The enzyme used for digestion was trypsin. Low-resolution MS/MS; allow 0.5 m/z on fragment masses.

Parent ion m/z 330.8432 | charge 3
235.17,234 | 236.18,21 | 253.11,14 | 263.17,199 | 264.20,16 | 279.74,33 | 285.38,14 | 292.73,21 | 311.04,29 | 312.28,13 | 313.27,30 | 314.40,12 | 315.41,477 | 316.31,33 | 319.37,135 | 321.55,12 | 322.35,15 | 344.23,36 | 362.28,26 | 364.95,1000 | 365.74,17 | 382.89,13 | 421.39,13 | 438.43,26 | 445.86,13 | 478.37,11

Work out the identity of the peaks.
[(279.74, "y4^2"), (315.41, "y5^2"), (364.95, "y6^2"), (438.43, "y7^2"), (263.17, "b2"), (362.28, "b3"), (344.23, "b3-H2O"), (235.17, "a2")]

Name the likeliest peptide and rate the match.
DFVAHVFR
Probability: 0.99

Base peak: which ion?
Ion y6^2 is the peak at m/z 364.95: the last 6 residues (VAHVFR), charge 2+.

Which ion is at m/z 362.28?
m/z 362.28 corresponds to b3, i.e. the first 3 residues (DFV), charge 1+.

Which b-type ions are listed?
b2 and b3.

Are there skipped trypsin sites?
None.